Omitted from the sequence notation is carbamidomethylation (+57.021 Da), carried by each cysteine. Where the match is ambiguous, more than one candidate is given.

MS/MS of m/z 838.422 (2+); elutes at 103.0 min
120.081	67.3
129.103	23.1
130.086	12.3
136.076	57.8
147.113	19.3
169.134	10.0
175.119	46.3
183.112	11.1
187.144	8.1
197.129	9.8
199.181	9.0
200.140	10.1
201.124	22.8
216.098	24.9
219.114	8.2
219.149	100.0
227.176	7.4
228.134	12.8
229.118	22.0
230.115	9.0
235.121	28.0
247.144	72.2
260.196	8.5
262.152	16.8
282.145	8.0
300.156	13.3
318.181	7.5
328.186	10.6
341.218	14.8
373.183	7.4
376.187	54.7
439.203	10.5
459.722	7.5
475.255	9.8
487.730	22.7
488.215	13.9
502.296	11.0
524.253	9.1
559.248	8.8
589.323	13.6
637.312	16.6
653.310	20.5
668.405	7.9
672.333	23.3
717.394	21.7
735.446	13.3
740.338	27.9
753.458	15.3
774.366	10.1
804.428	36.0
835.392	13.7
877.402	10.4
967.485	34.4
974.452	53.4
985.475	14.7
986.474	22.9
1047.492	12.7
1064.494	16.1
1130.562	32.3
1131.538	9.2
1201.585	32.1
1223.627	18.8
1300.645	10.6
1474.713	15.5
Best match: FVEVAYYSGASNQLK
Certainty: very strong, 99%
Modifications: none
Elemental formula: C77H114N18O24
Share of listed intensity explained: 54%
Neutral mass: 1674.829 Da
Marked peaks: Imm-F = 120.081 | y(1)-H2O = 129.103 | y(1)-NH3 = 130.086 | Imm-Y = 136.076 | y(1) = 147.113 | VE-CO internal = 201.124 | SGA internal = 216.098 | a(2) = 219.149 | VE internal = 229.118 | b(2) = 247.144 | y(2) = 260.196 | EVA-H2O internal = 282.145 | EVA internal = 300.156 | VEV internal = 328.186 | b(3) = 376.187 | b(4) = 475.255 | y(4) = 502.296 | y(5) = 589.323 | y(7) = 717.394 | y(8) = 804.428 | y(9) = 967.485 | y(10) = 1130.562 | y(11) = 1201.585 | y(12) = 1300.645

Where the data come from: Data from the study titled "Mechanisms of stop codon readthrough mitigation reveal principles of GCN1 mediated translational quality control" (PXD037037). The study covers Caenorhabditis elegans and Homo sapiens. Proteolytic enzyme: trypsin. These are HCD spectra acquired on Q Exactive HF.